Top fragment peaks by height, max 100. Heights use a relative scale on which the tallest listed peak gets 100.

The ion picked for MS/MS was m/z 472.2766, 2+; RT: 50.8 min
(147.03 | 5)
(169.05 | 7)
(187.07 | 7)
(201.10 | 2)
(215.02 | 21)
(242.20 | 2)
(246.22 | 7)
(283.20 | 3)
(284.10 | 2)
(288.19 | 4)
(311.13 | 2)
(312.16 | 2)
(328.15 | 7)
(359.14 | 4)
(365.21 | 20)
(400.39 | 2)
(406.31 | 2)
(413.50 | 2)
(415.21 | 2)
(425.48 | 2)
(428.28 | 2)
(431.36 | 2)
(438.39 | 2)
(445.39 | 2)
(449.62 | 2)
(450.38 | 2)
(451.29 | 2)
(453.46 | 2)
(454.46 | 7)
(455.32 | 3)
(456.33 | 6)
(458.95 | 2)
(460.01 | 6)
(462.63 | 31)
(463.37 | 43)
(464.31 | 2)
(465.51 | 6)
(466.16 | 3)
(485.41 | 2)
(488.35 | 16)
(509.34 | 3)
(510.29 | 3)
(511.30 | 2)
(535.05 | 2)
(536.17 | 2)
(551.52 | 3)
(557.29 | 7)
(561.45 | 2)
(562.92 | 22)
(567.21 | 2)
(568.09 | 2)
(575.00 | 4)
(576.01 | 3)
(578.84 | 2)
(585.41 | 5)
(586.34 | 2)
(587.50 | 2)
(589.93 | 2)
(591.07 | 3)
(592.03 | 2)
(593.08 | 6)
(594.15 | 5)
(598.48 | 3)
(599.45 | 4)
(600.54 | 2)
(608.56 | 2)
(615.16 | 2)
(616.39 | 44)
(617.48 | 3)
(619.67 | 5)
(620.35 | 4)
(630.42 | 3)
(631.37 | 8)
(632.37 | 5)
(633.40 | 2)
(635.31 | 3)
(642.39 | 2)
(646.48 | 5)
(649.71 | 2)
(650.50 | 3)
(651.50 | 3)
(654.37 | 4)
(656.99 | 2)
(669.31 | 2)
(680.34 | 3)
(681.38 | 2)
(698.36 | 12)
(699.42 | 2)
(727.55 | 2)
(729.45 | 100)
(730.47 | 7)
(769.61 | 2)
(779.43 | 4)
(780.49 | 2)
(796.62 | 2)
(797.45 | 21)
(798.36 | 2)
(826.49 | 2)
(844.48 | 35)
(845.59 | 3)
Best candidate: VDIQELVK
P(correct): 99%
Monoisotopic mass: 942.5386 Da
Mass error: +0.1 ppm
Intensity explained: 58%
Backbone bonds with an ion: 7 of 7
Protein: Ribosomal RNA small subunit methyltransferase A (rsmA, Q181C1)
Position in protein: 105-112
Neutral mass: 942.539 Da
Marked peaks: 147.03 -> y1; 187.07 -> a2; 215.02 -> b2; 246.22 -> y2; 328.15 -> b3; 365.21 -> y6^2; 456.33 -> b4; 463.37 -> prec-H2O^2; 488.35 -> y4; 585.41 -> b5; 586.34 -> b5 isotope; 616.39 -> y5; 617.48 -> y5 isotope; 680.34 -> b6-H2O; 698.36 -> b6; 699.42 -> b6 isotope; 729.45 -> y6; 730.47 -> y6 isotope; 779.43 -> b7-H2O; 797.45 -> b7; 798.36 -> b7 isotope; 844.48 -> y7; 845.59 -> y7 isotope

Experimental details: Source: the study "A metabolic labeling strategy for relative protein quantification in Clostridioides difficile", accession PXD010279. Species of origin: Clostridioides difficile 630. Recorded for this sample: strain: 630Δerm; material: cells; extract: cytosolic protein fraction; medium: brain heart infusion (BHI) complex medium; time: late exponential phase; internal standard: 15N-labelled cells grown on 15N-CDCM. Protease: trypsin. Fragment spectra were generated by CID and measured on LTQ Orbitrap Velos. MS2 resolution: low (0.5 m/z tolerance).